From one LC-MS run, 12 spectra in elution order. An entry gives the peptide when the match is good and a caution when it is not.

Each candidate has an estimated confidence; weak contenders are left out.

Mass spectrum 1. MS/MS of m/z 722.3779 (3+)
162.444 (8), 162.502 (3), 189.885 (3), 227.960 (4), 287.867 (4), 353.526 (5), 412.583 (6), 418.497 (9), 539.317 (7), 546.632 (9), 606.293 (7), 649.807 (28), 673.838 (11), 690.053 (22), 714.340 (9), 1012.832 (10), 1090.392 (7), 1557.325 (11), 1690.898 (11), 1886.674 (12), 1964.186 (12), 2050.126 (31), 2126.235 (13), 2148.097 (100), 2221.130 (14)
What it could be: unknown

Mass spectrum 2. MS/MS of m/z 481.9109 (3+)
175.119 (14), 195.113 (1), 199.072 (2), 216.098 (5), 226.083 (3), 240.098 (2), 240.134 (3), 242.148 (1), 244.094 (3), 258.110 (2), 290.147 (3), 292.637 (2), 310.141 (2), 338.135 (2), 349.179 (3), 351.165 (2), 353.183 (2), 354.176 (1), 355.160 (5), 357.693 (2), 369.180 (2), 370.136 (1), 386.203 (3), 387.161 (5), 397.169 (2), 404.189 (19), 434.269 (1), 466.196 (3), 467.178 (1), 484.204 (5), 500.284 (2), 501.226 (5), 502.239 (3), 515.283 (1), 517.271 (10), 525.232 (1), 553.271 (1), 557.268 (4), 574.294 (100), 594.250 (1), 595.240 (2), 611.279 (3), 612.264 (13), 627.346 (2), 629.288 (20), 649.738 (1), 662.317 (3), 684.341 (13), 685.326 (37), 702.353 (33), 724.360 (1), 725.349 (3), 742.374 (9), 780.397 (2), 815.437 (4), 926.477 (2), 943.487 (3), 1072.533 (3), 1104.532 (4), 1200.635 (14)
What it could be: unassigned

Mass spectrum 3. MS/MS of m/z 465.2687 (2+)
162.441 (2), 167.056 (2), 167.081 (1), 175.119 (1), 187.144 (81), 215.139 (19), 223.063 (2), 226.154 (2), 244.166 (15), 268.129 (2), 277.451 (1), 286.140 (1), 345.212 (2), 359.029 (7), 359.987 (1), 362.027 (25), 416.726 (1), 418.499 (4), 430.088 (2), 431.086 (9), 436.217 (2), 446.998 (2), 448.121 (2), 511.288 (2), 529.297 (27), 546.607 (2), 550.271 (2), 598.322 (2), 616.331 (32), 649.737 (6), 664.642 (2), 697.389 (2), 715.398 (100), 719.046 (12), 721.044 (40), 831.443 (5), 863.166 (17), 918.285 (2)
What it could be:
1. TIVSPSTPK (fairly confident)
Residues whose order the peaks leave open: T1-I2, P5-S6, P8-K9
Ion assignments:
715.398	y7
187.144	a2
616.331	y6
529.297	y5
215.139	b2
244.166	y2
598.322	y6-18
697.389	y7-18
345.212	y3
268.129	int. PST-18
511.288	y5-18
226.154	y2-18
286.140	int. PST

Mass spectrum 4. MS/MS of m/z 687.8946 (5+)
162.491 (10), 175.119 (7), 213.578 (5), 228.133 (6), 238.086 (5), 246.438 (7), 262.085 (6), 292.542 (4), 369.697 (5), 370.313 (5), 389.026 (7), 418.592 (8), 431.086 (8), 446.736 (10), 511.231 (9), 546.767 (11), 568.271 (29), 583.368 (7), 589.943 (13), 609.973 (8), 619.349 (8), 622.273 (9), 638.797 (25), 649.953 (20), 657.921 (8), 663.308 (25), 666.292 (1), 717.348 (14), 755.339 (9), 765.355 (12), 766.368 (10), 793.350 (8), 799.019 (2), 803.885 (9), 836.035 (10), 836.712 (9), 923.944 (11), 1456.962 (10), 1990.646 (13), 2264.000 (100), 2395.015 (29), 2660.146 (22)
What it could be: not identified

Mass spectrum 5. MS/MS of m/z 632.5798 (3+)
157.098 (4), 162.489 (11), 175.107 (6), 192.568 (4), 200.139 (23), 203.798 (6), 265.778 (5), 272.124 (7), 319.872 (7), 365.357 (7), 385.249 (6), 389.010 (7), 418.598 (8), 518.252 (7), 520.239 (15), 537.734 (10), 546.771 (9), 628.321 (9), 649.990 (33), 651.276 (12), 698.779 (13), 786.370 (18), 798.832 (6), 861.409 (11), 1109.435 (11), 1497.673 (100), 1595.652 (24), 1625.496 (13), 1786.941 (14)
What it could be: unidentified

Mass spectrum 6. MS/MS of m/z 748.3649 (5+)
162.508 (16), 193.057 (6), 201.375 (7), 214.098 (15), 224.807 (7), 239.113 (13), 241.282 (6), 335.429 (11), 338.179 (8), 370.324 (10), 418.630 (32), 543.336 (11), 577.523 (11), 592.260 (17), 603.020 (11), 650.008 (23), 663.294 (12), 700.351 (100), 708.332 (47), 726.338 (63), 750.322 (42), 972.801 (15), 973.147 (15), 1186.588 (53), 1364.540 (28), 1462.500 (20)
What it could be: unidentified

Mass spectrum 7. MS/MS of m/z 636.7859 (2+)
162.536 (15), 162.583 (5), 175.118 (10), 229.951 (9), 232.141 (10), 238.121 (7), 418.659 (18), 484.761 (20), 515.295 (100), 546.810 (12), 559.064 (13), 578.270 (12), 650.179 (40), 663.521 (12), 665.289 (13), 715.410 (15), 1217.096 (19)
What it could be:
1. MGS[Phospho]TTSLPVSGR (tentative)
2. MGST[Phospho]TSLPVSGR (doubtful)
3. MGSTT[Phospho]SLPVSGR (doubtful)
Ion assignments, taking the likeliest candidate:
515.295	y5
715.410	y7
232.141	y2
175.118	y1

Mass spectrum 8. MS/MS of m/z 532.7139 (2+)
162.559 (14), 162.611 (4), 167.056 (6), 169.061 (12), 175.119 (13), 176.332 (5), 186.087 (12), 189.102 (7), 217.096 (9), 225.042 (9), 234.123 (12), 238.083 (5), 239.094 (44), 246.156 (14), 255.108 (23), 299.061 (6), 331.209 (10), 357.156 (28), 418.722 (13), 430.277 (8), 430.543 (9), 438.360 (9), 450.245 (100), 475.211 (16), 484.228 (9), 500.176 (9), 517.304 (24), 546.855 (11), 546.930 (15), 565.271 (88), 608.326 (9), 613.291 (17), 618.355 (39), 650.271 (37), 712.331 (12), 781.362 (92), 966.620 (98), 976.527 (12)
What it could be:
1. ANS[Phospho]FDGFAR (fairly confident)
Residues whose order the peaks leave open: A1-N2, G6-F7
Ion assignments:
450.245	y4
781.362	y7-98
565.271	y5
255.108	b3-98
246.156	y2
175.119	y1
712.331	y6
169.061	b2-17
186.087	b2

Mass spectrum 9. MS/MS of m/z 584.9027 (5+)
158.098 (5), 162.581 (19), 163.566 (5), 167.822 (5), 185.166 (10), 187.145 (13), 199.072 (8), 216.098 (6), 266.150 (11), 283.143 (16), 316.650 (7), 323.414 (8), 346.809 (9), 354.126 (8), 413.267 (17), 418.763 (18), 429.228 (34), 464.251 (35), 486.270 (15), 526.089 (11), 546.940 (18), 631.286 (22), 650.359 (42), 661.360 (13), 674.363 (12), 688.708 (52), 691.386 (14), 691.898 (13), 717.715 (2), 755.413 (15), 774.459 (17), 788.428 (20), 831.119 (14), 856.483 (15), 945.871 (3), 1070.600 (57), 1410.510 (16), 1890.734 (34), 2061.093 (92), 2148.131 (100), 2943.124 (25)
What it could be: no reliable match

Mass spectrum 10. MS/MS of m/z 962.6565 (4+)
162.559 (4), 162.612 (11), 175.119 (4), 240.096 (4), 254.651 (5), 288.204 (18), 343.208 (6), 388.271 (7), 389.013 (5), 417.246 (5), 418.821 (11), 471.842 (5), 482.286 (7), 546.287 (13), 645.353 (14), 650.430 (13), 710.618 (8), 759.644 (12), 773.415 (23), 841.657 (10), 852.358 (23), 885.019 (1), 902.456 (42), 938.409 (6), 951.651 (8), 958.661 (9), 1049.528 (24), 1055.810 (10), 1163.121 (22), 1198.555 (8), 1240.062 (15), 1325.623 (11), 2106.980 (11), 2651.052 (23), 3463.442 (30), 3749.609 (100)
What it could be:
1. SAKDS[Phospho]DDDEEVVHVDRDHFMDEFFEQVEEIR (tentative)
2. S[Phospho]AKDSDDDEEVVHVDRDHFMDEFFEQVEEIR (doubtful)
Ion assignments, taking the likeliest candidate:
902.456	y7
3463.442	y28-98
1049.528	y8
773.415	y6
288.204	y2
645.353	y5
546.287	y4
759.644	b19^3+
1325.623	y10
841.657	b21^3+
710.618	b18^3+
417.246	y3
175.119	y1

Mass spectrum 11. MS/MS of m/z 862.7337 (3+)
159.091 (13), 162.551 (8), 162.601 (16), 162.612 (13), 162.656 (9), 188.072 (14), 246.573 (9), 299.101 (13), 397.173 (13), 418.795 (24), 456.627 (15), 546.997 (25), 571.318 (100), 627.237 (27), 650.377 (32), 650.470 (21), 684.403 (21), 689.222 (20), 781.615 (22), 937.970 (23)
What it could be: not identified

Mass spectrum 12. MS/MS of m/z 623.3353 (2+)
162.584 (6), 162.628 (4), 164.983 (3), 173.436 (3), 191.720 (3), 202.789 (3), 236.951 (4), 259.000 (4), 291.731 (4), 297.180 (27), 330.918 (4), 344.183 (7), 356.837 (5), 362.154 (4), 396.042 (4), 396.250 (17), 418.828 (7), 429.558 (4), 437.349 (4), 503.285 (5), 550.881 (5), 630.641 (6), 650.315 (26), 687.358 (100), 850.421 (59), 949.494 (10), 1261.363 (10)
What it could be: unassigned

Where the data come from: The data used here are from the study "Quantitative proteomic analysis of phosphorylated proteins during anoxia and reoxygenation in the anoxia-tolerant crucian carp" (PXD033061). Source organism: Carassius carassius. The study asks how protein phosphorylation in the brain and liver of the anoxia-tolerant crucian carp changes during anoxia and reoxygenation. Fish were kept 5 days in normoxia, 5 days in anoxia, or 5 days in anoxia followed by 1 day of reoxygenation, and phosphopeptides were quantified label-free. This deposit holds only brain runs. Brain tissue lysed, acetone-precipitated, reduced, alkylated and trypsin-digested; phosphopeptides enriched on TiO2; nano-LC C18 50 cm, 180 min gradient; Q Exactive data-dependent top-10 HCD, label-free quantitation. Conditions of this sample: material: brain; extract: phosphopeptides (TiO2 enrichment). The protein sample was treated with trypsin for digestion. MS used: Q Exactive.